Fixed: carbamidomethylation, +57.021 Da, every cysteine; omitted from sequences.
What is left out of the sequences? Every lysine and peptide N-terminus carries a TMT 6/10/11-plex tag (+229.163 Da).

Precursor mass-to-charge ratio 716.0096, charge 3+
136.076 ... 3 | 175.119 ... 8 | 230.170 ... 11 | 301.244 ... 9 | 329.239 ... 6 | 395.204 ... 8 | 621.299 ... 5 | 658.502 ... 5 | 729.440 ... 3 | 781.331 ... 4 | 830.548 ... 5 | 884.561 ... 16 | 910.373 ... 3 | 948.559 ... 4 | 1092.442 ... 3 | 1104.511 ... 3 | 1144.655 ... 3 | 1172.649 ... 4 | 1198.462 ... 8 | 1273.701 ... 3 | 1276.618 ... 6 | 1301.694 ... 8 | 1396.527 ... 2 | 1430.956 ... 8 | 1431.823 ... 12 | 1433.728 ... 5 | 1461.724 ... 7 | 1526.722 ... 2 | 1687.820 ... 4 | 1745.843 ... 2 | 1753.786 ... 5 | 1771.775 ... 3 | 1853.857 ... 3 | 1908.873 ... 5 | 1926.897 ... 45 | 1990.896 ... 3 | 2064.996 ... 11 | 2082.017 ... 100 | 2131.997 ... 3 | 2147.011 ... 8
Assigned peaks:
175.119 y1 +R
395.204 y3 +GY
621.299 y5 +PE
781.331 y6 +C
910.373 y7 +E
1198.462 y9 +CQ
329.239 b1 +V
948.559 b4 +KM[Oxidation]D
1396.527 y11-CH4SO
1753.786 y12-CH4SO
884.561 b4-CH4SO
1172.649 b6-CH4SO
1301.694 b7-CH4SO
1461.724 b8-CH4SO
1687.820 b10-CH4SO
301.244 a1
658.502 a2
136.076 imm Y
230.170 cleaved tag
Ranking:
#1 VKM[Oxidation]DCQECPEGYR | 99%
Share of listed intensity explained: 33%
Cleavages seen: 7 of 12
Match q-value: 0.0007
Species: Homo sapiens
Neutral mass: 2145.007 Da
Residues the ladder does not order: K2-D4, C5-Q6, P9-E10, G11-Y12

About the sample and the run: The sample is from Homo sapiens. Conditions of this sample: material: esophageal biopsy; multiplexed: Barrett's esophagus, paired adjacent normal and non-Barrett's control biopsies. Proteolytic enzyme: trypsin. Spectrometer: Q Exactive HF-X. Processing: isotope clusters collapsed and converted to charge 1; other peaks left as measured.